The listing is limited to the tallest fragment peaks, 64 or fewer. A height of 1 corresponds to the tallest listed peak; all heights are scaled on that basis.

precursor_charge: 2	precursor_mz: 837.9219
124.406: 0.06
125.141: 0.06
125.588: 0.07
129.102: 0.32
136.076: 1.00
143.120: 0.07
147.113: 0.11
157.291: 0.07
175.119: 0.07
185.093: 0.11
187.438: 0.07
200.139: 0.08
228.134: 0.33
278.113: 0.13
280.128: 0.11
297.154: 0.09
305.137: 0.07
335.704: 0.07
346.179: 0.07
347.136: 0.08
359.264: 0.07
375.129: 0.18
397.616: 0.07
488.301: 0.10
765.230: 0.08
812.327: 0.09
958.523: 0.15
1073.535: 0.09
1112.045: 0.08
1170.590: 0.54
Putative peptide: GGIYNPDGLNADEVLK (0.90)
Formula: C73H115N19O26
Precursor error: +1.9 ppm
Share of listed intensity explained: 65%
Cleavages seen: 7 of 15
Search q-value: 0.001
Protein: Glutamate dehydrogenase (gdhA, P80319)
Organism: Pyrococcus furiosus
Neutral mass: 1673.829 Da
Residues the ladder does not order: G1-I3, Y4-N5, G8-D12, V14-L15
Explained peaks: y1-H2O+ (129.102), imm Y (136.076), y1+ (147.113), a3+ (200.139), b3+ (228.134), YN internal (278.113), y3+ (359.264), y4+ (488.301), y9+ (958.523), y10+ (1073.535), y11+ (1170.590)

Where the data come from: The sample originates from Pyrococcus furiosus. Sample conditions: material: His-tag affinity eluate from cell lysate; genotype: His-tagged rpoD (RNA polymerase subunit D); treatment: pulldown bait: His-tagged RNA polymerase; time: 12 hours growth; medium: half-strength SME with yeast extract, peptone, pyruvate; setting: 95 °C, anaerobic. Digestion was done with trypsin. Measurements were performed with Q Exactive HF as the instrument.